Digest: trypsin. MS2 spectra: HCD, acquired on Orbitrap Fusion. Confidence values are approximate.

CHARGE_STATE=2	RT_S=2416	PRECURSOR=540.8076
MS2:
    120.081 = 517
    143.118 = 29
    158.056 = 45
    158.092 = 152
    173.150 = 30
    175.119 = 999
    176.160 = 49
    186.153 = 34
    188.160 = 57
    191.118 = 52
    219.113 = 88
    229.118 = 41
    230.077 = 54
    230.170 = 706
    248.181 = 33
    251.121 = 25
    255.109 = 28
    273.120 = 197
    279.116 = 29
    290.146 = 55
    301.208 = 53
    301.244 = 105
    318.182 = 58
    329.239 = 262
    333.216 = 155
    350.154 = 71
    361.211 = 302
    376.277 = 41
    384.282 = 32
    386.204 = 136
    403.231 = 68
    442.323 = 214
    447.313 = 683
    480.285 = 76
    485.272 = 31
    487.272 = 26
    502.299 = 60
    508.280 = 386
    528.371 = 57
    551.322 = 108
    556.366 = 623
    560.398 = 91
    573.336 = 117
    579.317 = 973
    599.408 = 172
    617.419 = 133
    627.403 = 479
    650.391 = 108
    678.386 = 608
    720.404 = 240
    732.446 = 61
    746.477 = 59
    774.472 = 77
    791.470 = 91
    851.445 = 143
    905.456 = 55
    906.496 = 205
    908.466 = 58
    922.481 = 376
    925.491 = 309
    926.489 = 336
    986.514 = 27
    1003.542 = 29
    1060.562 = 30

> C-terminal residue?
Arginine, i.e. R.

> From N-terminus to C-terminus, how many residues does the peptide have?
The peptide has 7 residues.

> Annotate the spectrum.
| m/z | ion |
|---|---|
| 175.119 | y1 |
| 290.146 | y2 |
| 403.231 | y3 |
| 502.299 | y4 |
| 573.336 | y5 |
| 720.404 | y6 |
| 361.211 | b1 |
| 508.280 | b2 |
| 579.317 | b3 |
| 678.386 | b4 |
| 791.470 | b5 |
| 906.496 | b6 |
| 158.092 | y1-NH3 |
| 273.120 | y2-NH3 |
| 386.204 | y3-NH3 |
| 485.272 | y4-NH3 |
| 333.216 | a1 |
| 480.285 | a2 |
| 551.322 | a3 |
| 650.391 | a4 |
| 191.118 | int(FA-CO) |
| 219.113 | int(FA) |
| 229.118 | int(LD) |
| 318.182 | int(FAV) |
| 120.081 | immonium F |
| 230.170 | intact tag |

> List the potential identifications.
(tmt)-MFAVLDR
Confidence: near certain

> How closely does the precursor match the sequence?
Since the calculated m/z is 540.8073, the error works out to +0.6 ppm.

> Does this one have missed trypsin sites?
No missed cleavages.

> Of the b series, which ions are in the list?
b1, b2, b3, b4, b5 and b6.

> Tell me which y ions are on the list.
y1, y2, y3, y4, y5 and y6.